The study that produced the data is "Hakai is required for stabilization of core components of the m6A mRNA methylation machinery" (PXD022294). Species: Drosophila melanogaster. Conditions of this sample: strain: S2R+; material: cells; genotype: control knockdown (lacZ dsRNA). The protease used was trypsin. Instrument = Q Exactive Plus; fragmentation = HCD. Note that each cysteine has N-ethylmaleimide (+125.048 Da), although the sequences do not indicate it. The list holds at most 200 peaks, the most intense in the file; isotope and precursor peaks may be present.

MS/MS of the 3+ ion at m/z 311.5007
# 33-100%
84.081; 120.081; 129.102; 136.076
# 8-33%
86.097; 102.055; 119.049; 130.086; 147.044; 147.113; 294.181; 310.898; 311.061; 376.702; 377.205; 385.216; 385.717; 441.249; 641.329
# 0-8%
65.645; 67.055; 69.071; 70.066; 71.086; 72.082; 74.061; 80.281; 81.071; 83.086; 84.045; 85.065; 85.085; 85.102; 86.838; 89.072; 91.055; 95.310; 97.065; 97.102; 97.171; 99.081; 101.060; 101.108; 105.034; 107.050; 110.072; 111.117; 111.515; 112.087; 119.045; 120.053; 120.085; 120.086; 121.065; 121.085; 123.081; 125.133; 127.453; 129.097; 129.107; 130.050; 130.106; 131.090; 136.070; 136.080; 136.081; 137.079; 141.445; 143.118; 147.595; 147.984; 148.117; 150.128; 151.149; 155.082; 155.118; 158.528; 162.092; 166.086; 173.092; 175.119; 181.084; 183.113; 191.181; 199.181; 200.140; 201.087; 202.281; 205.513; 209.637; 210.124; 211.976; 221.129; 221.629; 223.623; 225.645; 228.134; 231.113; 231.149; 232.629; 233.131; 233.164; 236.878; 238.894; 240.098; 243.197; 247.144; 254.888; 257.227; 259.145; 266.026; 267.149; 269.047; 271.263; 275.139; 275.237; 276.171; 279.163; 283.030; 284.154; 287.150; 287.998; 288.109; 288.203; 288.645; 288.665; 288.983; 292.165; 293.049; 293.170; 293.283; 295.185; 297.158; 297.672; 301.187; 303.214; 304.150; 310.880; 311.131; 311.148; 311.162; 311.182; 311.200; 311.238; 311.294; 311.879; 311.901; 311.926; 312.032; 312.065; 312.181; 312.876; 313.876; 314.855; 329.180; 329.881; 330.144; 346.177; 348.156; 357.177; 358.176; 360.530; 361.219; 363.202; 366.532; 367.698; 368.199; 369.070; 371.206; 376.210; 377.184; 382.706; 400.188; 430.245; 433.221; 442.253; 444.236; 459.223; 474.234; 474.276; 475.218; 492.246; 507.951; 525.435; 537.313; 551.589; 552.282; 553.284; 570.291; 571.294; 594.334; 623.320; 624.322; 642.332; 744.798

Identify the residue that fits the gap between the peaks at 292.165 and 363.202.
Taking the difference yields 71.037, in agreement with alanine (A), residue mass 71.037.

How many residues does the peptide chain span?
Peptide length = 7 residues.

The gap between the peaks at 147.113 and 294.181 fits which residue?
Gap of 147.068 observed, consistent with residue mass 147.068 for phenylalanine (F).

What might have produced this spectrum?
YKAEFFK - 99%

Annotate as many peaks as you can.
74.061 = y1++; 84.045 = imm E-H2O; 84.081 = imm K-NH3; 85.085 = imm K-NH3 isotope; 101.108 = imm K; 102.055 = imm E; 120.081 = imm F; 129.102 = y1-H2O; 130.086 = y1-NH3; 131.090 = y1-NH3 isotope; 136.076 = imm Y; 137.079 = imm Y isotope; 147.113 = y1; 147.595 = y2++; 148.117 = y1 isotope; 173.092 = int(AE-CO); 200.140 = int(KA); 201.087 = int(AE); 221.129 = y3++; 221.629 = y3++ isotope; 275.139 = b2-NH3; 276.171 = y2-H2O; 292.165 = b2; 293.170 = b2 isotope; 294.181 = y2; 295.185 = y2 isotope; 329.180 = int(KAE); 330.144 = int(AEF-H2O); 346.177 = b3-NH3; 348.156 = int(AEF); 363.202 = b3; 376.210 = y6-H2O++; 376.702 = y6-NH3++; 377.205 = y6-NH3++ isotope; 385.216 = y6++; 385.717 = y6++ isotope; 441.249 = y3; 442.253 = y3 isotope; 474.234 = b4-H2O; 475.218 = b4-NH3; 492.246 = b4; 552.282 = y4-H2O; 553.284 = y4-H2O isotope; 570.291 = y4; 571.294 = y4 isotope; 623.320 = y5-H2O; 624.322 = y5-H2O isotope; 641.329 = y5; 642.332 = y5 isotope